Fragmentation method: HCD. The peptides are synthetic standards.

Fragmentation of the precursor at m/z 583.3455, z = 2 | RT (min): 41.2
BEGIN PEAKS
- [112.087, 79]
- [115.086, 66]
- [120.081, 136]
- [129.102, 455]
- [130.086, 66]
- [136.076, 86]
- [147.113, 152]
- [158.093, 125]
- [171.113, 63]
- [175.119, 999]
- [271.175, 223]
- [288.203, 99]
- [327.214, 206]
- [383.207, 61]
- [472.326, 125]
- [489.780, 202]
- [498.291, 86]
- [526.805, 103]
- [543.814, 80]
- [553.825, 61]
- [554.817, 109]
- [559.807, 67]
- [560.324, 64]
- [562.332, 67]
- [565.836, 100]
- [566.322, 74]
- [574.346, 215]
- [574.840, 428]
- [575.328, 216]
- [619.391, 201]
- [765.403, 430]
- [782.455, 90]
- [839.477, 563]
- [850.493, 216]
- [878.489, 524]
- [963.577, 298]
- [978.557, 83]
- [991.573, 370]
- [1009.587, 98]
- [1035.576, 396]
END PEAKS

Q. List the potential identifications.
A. IGRGYFAILR, near certain

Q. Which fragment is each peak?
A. {"immonium R-17": 112.087, "immonium F": 120.081, "immonium Y": 136.076, "y1-17": 158.093, "b2": 171.113, "y1": 175.119, "y2-17": 271.175, "y2": 288.203, "b3": 327.214, "b7^2+": 383.207, "y4": 472.326, "y8-17^2+": 489.780, "y8^2+": 498.291, "y9^2+": 526.805, "precursor-18^2+": 574.346, "y5": 619.391, "b7": 765.403, "y6": 782.455, "y7": 839.477, "a8": 850.493, "b8": 878.489, "a9": 963.577, "y8-17": 978.557, "b9": 991.573, "y9-17": 1035.576}

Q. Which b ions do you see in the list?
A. b2, b3, b7, b8 and b9.

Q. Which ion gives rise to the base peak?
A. At m/z 175.119 the ion is y1, which denotes the last residue (R), charge 1+.

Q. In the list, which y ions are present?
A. y1, y2, y4, y5, y6, y7, y8 and y9.